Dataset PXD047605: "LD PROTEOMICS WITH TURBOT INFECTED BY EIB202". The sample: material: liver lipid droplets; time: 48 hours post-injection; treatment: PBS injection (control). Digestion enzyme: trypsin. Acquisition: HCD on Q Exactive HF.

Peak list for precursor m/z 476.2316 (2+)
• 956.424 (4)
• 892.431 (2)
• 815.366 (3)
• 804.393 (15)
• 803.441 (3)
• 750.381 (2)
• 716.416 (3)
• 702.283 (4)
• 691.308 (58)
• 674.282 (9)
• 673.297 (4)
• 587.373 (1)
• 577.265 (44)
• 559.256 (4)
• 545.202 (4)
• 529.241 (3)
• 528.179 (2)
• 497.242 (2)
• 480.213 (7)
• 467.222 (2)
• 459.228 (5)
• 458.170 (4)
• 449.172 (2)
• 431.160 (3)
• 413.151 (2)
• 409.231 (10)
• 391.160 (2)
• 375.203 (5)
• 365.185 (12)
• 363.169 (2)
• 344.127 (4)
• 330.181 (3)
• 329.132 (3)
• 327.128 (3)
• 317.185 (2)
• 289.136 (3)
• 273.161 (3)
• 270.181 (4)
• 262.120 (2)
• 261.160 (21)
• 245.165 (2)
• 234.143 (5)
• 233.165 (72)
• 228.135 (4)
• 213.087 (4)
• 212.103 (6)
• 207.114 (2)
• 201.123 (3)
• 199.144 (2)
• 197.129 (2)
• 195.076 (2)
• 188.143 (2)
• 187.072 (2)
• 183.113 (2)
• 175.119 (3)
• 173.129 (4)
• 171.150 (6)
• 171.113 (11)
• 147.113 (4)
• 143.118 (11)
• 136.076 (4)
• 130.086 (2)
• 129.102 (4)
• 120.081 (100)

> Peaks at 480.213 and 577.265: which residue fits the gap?
Gap 97.052: proline (P), residue mass 97.053.

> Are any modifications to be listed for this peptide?
No modification to report.

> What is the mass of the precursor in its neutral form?
From (m/z − 1.00728) × 2 we get 950.449 Da.

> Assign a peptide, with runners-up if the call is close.
FLNPDMSK
Conf.: fairly high

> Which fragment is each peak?
147.113 (y1) | 234.143 (y2) | 365.185 (y3) | 480.213 (y4) | 577.265 (y5) | 289.136 (y5++) | 691.308 (y6) | 804.393 (y7) | 261.160 (b2) | 375.203 (b3) | 129.102 (y1-H2O) | 130.086 (y1-NH3) | 559.256 (y5-H2O) | 673.297 (y6-H2O) | 674.282 (y6-NH3) | 233.165 (a2) | 212.103 (internal NP) | 213.087 (internal PD) | 228.135 (internal LN) | 327.128 (internal NPD) | 344.127 (internal PDM) | 431.160 (internal PDMS) | 458.170 (internal NPDM) | 120.081 (Imm-F)

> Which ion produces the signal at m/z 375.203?
The signal at m/z 375.203 is annotated b3: the first 3 residues (FLN), charge 1+.

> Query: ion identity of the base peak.
The signal at m/z 120.081 corresponds to Imm-F, namely the immonium ion of phenylalanine.

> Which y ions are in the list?
y1, y2, y3, y4, y5, y6 and y7.